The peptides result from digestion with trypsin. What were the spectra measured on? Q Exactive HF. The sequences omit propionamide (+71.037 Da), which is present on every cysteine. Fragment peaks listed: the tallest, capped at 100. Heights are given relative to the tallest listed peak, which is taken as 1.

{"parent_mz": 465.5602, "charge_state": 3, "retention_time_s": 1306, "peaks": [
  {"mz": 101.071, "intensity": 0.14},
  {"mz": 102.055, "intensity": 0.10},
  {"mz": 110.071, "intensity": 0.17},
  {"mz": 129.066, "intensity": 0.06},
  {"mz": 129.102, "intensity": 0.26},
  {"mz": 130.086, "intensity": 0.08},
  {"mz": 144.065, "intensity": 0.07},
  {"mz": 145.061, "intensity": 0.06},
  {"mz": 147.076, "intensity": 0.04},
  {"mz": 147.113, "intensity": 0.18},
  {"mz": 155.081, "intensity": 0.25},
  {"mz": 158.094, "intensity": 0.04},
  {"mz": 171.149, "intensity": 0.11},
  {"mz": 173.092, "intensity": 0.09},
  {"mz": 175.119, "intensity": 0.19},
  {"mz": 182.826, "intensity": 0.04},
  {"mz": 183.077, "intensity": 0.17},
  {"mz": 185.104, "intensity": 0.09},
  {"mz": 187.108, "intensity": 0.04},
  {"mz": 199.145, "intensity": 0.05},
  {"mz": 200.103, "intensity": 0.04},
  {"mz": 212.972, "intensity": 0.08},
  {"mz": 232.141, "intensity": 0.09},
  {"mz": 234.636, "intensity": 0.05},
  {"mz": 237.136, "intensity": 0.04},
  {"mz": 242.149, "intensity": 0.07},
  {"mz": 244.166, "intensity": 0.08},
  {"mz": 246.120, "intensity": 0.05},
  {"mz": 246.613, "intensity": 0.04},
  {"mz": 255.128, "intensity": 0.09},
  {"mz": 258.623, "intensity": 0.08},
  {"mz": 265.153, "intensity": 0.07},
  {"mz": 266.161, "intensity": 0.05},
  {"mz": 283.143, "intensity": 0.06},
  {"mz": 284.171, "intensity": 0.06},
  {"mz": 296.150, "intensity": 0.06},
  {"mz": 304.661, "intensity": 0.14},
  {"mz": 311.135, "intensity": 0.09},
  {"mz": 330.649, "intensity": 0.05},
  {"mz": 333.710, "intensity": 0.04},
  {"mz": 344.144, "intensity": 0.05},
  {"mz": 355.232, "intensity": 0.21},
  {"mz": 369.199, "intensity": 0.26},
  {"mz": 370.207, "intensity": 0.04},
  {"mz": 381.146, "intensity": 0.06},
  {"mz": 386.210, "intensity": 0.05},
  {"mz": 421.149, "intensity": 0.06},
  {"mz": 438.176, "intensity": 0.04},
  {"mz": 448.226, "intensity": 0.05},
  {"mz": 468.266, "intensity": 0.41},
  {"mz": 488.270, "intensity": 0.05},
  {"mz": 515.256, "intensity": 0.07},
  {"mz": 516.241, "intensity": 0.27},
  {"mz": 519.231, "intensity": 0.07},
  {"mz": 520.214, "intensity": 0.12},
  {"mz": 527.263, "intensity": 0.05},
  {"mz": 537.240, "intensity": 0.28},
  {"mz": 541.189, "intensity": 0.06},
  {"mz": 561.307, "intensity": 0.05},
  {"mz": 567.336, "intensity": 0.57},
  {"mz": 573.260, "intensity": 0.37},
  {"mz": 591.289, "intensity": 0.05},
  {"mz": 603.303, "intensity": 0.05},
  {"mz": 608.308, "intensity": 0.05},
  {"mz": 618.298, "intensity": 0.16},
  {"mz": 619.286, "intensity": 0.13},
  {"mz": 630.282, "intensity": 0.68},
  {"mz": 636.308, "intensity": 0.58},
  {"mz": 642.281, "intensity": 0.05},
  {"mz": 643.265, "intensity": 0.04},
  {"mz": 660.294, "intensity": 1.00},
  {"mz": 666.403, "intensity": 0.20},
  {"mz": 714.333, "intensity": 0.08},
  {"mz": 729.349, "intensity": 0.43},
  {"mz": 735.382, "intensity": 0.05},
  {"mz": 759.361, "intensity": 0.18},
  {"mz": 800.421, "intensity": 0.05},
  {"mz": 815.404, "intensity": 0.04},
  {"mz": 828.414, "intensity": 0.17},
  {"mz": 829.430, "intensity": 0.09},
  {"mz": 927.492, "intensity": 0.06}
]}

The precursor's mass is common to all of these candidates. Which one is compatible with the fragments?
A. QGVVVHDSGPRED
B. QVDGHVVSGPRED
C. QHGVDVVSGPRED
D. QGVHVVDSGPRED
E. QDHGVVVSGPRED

E (QDHGVVVSGPRED). Matched b and y ions by option: 6 for A, 9 for B, 9 for C, 6 for D and 11 for E.

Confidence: 99%
Explained peaks: 516.241 [y4], 258.623 [y4(2+)], 573.260 [y5], 660.294 [y6], 330.649 [y6(2+)], 759.361 [y7], 381.146 [b3], 438.176 [b4], 537.240 [b5], 636.308 [b6], 735.382 [b7], 642.281 [y6-H2O], 643.265 [y6-NH3], 421.149 [b4-NH3], 519.231 [b5-H2O], 520.214 [b5-NH3], 618.298 [b6-H2O], 619.286 [b6-NH3], 101.071 [a1], 355.232 [internal-GVVV], 102.055 [immonium E], 110.071 [immonium H]